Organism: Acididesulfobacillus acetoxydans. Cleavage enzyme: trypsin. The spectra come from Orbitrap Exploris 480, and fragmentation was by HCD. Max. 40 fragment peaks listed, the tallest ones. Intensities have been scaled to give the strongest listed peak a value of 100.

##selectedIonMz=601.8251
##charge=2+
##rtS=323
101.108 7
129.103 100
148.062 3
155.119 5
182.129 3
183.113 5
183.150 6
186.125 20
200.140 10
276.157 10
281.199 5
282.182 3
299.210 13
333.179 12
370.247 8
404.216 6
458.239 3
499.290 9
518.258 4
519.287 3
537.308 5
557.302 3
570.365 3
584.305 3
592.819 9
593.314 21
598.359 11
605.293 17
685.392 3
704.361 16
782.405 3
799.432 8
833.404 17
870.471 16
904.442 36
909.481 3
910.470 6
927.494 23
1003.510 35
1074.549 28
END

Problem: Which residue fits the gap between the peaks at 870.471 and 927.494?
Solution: Gap of 57.023 observed, consistent with residue mass 57.021 for glycine (G).

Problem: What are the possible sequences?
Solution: KAVAEVSNAGKE
P(correct): 0.99

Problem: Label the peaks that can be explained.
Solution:
904.44,y9
1003.51,y10
1074.55,y11
927.49,b10
593.31,prec-NH3++
186.13,int GK
605.29,y6
833.40,y8
704.36,y7
870.47,b9
299.21,b3
333.18,y3
598.36,b6
276.16,y2
200.14,b2
592.82,prec-H2O++
499.29,b5
799.43,b8
370.25,b4
101.11,a1
404.22,y4
910.47,b10-NH3
183.11,b2-NH3
281.20,b3-H2O
518.26,y5
570.37,a6
148.06,y1
182.13,b2-H2O
685.39,b7
909.48,b10-H2O
782.41,b8-NH3
282.18,b3-NH3

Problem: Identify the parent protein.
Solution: Antitoxin (DEACI_1997, A0A8S0WZZ1), residues 83 to 94.

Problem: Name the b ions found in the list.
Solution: b2, b3, b4, b5, b6, b7, b8, b9 and b10.